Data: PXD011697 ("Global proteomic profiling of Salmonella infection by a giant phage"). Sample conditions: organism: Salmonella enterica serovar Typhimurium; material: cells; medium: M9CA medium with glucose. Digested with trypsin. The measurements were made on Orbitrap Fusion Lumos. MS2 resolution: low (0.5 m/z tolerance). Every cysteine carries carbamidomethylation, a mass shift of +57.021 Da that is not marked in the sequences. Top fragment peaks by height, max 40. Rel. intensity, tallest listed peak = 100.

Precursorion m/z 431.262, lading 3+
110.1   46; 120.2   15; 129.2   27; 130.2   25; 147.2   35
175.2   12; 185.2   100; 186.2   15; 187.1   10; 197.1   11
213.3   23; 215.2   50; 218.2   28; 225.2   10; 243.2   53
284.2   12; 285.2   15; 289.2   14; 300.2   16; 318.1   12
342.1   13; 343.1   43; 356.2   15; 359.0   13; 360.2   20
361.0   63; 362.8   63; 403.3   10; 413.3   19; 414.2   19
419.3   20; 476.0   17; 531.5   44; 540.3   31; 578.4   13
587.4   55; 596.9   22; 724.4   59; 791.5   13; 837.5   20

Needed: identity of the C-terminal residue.
K = lysine.

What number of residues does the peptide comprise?
Residues: 12.

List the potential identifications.
VIELLHGQLAAK
Assignment confidence: 0.99

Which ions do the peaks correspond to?
110.1: imm H, 129.2: y1-H2O, 147.2: y1, 185.2: a2, 213.3: b2, 218.2: y2, 289.2: y3, 342.1: b3, 361.0: y10^3, 362.8: y7^2, 419.3: y8^2, 476.0: y9^2, 540.3: y10^2, 587.4: y6, 596.9: y11^2, 724.4: y7, 837.5: y8

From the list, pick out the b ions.
b2 and b3.